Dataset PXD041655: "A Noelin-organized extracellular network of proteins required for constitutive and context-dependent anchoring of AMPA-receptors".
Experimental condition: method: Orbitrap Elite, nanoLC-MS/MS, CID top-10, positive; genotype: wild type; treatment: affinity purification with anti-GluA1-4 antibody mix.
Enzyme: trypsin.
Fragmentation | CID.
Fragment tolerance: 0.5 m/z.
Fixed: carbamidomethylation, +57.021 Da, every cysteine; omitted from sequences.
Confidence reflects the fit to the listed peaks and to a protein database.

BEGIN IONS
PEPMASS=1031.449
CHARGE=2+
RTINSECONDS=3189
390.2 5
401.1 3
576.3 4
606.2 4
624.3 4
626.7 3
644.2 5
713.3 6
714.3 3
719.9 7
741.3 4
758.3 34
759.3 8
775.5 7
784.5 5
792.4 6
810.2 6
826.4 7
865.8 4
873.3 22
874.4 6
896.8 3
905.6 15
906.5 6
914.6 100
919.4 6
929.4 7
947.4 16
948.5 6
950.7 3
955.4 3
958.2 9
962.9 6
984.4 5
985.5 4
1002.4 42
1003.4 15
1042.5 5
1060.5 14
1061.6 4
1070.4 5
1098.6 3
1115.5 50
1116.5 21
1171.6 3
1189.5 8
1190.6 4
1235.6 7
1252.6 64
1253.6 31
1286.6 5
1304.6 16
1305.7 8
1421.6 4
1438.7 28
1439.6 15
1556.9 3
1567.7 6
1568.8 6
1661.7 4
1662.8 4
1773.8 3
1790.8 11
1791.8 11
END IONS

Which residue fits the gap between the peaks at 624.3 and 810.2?
Peak-to-peak difference 185.9; matches tryptophan (W), residue mass 186.1.

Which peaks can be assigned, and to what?
401.1: y3 +EPR, 644.2: y5 +NE, 758.3: y6 +N, 873.3: y7 +D, 1002.4: y8 +E, 1115.5: y9 +L, 1252.6: y10 +H, 1438.7: y11 +W, 719.9: y11(2+), 1567.7: y12 +E, 784.5: y12(2+), 865.8: y13(2+) +Y, 914.6: y14(2+) +P, 958.2: y15(2+) +S, 624.3: b5, 810.2: b6 +W, 947.4: b7 +H, 1060.5: b8 +L, 1189.5: b9 +E, 1304.6: b10 +D, 1661.7: b13 +NNE, 1790.8: b14 +E, 741.3: y6-NH3, 984.4: y8-H2O, 1098.6: y9-NH3, 1235.6: y10-NH3, 1421.6: y11-NH3, 905.6: y14-H2O(2+), 606.2: b5-H2O, 792.4: b6-H2O, 929.4: b7-H2O, 1042.5: b8-H2O, 1171.6: b9-H2O, 1286.6: b10-H2O, 1773.8: b14-NH3, 919.4: a7, 759.3: y6 M+1, 874.4: y7 M+1, 948.5: b7 M+1, 1003.4: y8 M+1, 1061.6: b8 M+1, 1116.5: y9 M+1, 1190.6: b9 M+1, 1253.6: y10 M+1, 1305.7: b10 M+1, 1439.6: y11 M+1, 1568.8: y12 M+1, 1662.8: b13 M+1, 1791.8: b14 M+1

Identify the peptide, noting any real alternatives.
FSPYEWHLEDNNEEPR (prob. 99%)

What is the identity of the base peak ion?
The ion observed at m/z 914.6 is y14(2+). It represents the last 14 residues (PYEWHLEDNNEEPR), charge 2+.

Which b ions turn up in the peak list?
b5, b6, b7, b8, b9, b10, b13 and b14.

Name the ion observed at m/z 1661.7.
m/z 1661.7 is b13: the first 13 residues (FSPYEWHLEDNNE), charge 1+.